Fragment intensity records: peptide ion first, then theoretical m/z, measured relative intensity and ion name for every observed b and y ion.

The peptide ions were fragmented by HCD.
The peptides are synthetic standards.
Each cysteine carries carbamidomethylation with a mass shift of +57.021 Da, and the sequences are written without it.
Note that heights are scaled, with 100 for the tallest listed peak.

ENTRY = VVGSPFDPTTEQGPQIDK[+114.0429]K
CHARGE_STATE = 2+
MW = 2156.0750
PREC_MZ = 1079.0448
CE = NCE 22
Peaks
907.950 = 100% [y15 2+]
1455.744 = 59% [y12]
702.346 = 52% [b7]
979.976 = 49% [y17 2+]
389.251 = 21% [y2]
899.495 = 18% [y7]
504.278 = 13% [y3]
951.466 = 13% [y16 2+]
1570.771 = 10% [y13]
1258.595 = 9% [b12]
343.198 = 8% [b4]
728.376 = 8% [y12 2+]
1027.553 = 8% [y8]
842.473 = 7% [y6]
587.319 = 6% [b6]
1130.536 = 6% [b11]
1156.596 = 6% [y9]
1257.643 = 6% [y10]
1768.839 = 6% [b17]
1005.992 = 5% [b18 2+]
617.362 = 4% [y4]
785.889 = 4% [y13 2+]
1001.494 = 4% [b10]
1029.510 = 4% [y18 2+]
1814.892 = 4% [y15]
199.144 = 3% [b2]
1315.616 = 3% [b13]
1653.812 = 3% [b16]

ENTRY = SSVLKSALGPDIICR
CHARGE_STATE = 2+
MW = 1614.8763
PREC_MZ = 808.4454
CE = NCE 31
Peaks
1101.572 = 100% [y10]
830.419 = 74% [y7]
274.140 = 50% [b3]
943.503 = 46% [y8]
1014.540 = 38% [y9]
1229.667 = 30% [y11]
773.397 = 23% [y6]
615.337 = 22% [y11 2+]
561.318 = 20% [y4]
387.224 = 18% [b4]
602.351 = 13% [b6]
673.388 = 11% [b7]
671.879 = 10% [y12 2+]
786.472 = 9% [b8]
1342.751 = 8% [y12]
175.119 = 7% [y1]
335.150 = 7% [y2]
175.071 = 5% [b2]
448.234 = 5% [y3]
843.493 = 5% [b9]
515.319 = 4% [b5]
721.413 = 1% [y13 2+]

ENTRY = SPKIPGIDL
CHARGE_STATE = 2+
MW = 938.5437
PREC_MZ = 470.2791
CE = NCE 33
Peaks
580.345 = 100% [b6]
426.271 = 98% [b4]
247.129 = 82% [y2]
132.102 = 66% [y1]
693.429 = 40% [b7]
313.187 = 39% [b3]
514.287 = 22% [y5]
808.456 = 16% [b8]
185.092 = 14% [b2]
404.732 = 6% [b8 2+]
290.676 = 3% [b6 2+]
426.763 = 3% [y8 2+]
523.324 = 3% [b5]
755.466 = 3% [y7]
627.371 = 2% [y6]
347.218 = 1% [b7 2+]

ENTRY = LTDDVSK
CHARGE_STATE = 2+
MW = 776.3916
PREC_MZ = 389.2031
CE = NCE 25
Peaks
664.315 = 100% [y6]
563.267 = 63% [y5]
234.145 = 17% [y2]
215.139 = 14% [b2]
448.240 = 10% [y4]
333.213 = 9% [y3]
147.113 = 7% [y1]
332.661 = 1% [y6 2+]

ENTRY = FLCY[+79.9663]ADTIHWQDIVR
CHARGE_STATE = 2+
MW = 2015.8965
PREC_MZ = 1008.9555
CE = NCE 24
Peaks
953.495 = 100% [y7]
878.879 = 58% [y13 2+]
816.436 = 45% [y6]
1201.475 = 33% [b9]
175.119 = 26% [y1]
1167.627 = 26% [y9]
630.357 = 23% [y5]
387.271 = 21% [y3]
850.284 = 18% [b6]
1066.579 = 18% [y8]
502.298 = 17% [y4]
1282.654 = 16% [y10]
1353.691 = 16% [y11]
1630.640 = 15% [b12]
1064.416 = 8% [b8]
1387.554 = 8% [b10]
274.187 = 7% [y2]
935.421 = 7% [y14 2+]
1515.613 = 7% [b11]
1596.721 = 7% [y12]
421.190 = 6% [b3]
664.220 = 6% [b4]
735.257 = 6% [b5]
951.332 = 6% [b7]

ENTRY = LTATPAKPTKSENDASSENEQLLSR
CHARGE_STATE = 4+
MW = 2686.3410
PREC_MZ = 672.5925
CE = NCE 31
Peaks
488.319 = 100% [y4]
375.235 = 96% [y3]
616.378 = 65% [y5]
262.151 = 53% [y2]
215.139 = 34% [b2]
859.463 = 27% [y7]
745.420 = 25% [y6]
387.224 = 20% [b4]
971.971 = 20% [b19 2+]
175.119 = 16% [y1]
914.950 = 15% [b18 2+]
1036.493 = 10% [b20 2+]
727.878 = 7% [b14 2+]
806.912 = 7% [b16 2+]
342.208 = 6% [b7 2+]
691.331 = 6% [b20 3+]
763.396 = 6% [b15 2+]
850.429 = 6% [b17 2+]
988.506 = 6% [y8]
1100.522 = 5% [b21 2+]
286.176 = 4% [b3]
648.317 = 4% [b19 3+]
683.409 = 4% [b7]
954.451 = 4% [y17 2+]
1075.538 = 4% [y9]
244.663 = 3% [y4 2+]
555.314 = 3% [b6]
430.235 = 2% [y7 2+]
610.302 = 2% [b18 3+]
670.364 = 2% [b13 2+]
771.712 = 2% [b22 3+]
881.509 = 2% [b9]
1009.604 = 2% [b10]
1162.570 = 2% [y10]
188.121 = 1% [y3 2+]
308.692 = 1% [y5 2+]
485.588 = 1% [b14 3+]
735.365 = 1% [y20 3+]
801.398 = 1% [y22 3+]
1002.977 = 1% [y18 2+]

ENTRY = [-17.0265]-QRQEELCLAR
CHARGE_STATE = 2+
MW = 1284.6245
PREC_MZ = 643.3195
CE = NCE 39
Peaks
175.119 = 100% [y1]
268.140 = 47% [b2]
654.284 = 44% [b5]
632.355 = 43% [y5]
519.271 = 41% [y4]
767.368 = 37% [b6]
761.397 = 33% [y6]
927.399 = 29% [b7]
890.440 = 23% [y7]
1018.499 = 21% [y8]
246.156 = 20% [y2]
359.240 = 20% [y3]
525.242 = 15% [b4]
1040.483 = 13% [b8]
1111.520 = 9% [b9]
327.646 = 3% [b5 2+]

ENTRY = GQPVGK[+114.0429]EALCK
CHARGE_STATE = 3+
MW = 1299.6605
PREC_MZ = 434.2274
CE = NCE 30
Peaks
558.298 = 100% [y9 2+]
919.467 = 67% [y7]
186.087 = 65% [b2]
307.143 = 49% [y2]
147.113 = 26% [y1]
491.265 = 23% [y4]
620.307 = 22% [y5]
420.228 = 20% [y3]
1018.535 = 18% [y8]
862.445 = 10% [y6]
460.237 = 8% [y7 2+]
509.771 = 8% [y8 2+]
431.726 = 7% [y6 2+]
283.140 = 4% [b3]

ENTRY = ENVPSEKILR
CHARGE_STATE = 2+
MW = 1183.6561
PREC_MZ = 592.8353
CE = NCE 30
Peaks
842.509 = 100% [y7]
244.093 = 47% [b2]
421.758 = 41% [y7 2+]
471.293 = 10% [y8 2+]
343.161 = 8% [b3]
745.457 = 7% [y6]
941.578 = 5% [y8]
529.382 = 4% [y4]
175.119 = 3% [y1]
288.203 = 2% [y2]
401.287 = 2% [y3]
449.237 = 2% [b8 2+]
658.425 = 2% [y5]
373.232 = 1% [y6 2+]
528.314 = 1% [y9 2+]

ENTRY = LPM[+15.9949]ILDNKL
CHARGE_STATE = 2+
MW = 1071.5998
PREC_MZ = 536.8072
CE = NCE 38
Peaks
358.180 = 100% [b3]
471.264 = 71% [b4]
480.265 = 49% [y8 2+]
602.351 = 39% [y5]
260.197 = 33% [y2]
374.240 = 31% [y3]
715.435 = 29% [y6]
489.267 = 26% [y4]
862.470 = 21% [y7]
211.144 = 18% [b2]
584.348 = 15% [b5]
132.102 = 13% [y1]
699.375 = 13% [b6]
959.523 = 6% [y8]
431.739 = 3% [y7 2+]
813.417 = 3% [b7]
941.512 = 2% [b8]